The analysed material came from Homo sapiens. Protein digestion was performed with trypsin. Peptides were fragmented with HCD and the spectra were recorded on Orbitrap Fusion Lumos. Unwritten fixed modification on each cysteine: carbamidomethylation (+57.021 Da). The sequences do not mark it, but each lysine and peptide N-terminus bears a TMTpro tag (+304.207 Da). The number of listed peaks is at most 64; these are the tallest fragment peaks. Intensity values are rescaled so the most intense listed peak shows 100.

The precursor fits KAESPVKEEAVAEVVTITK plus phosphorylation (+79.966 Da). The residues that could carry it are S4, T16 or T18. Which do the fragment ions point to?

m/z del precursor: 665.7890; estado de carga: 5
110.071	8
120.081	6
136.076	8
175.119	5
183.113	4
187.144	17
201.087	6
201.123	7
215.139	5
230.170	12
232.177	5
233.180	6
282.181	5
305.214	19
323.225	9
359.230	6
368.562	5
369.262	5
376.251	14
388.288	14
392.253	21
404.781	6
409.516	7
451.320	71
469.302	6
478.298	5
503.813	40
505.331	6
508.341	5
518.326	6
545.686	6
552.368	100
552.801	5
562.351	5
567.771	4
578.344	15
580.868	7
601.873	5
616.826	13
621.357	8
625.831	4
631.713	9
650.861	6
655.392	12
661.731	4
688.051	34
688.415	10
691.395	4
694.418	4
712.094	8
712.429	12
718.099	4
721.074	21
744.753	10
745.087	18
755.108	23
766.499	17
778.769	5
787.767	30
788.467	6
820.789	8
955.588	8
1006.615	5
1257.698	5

The modification resides on S4; written in full, KAES[+79.9663]PVKEEAVAEVVTITK. b10(3+) at 688.051, b11(3+) at 721.074 and b13(3+) at 787.767 can be explained by S4 but not by T16. S4 fits y2 at 552.368, b10(3+) at 688.051 and b13(3+) at 787.767; the alternative, T18, fails to.

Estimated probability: 99%
Peak assignments: 183.11: internal VT-H2O | 187.14: internal TI-CO | 201.09: internal AE | 201.12: internal VT | 215.14: internal TI | 305.21: cleaved tag | 369.26: b1(2+) | 404.78: b2(2+) | 451.32: y1 | 469.30: b3(2+) | 503.81: b4-H3PO4(2+) | 552.37: y2 | 552.80: b4(2+) | 562.35: internal KE | 578.34: b7(3+) | 601.87: b6-H3PO4(2+) | 621.36: b8(3+) | 650.86: b6(2+) | 688.05: b10(3+) | 691.40: internal KEE | 721.07: b11(3+) | 744.75: b12(3+) | 745.09: b12(3+) 13C | 766.50: y4 | 787.77: b13(3+) | 820.79: b14(3+) | 1006.62: b4-H3PO4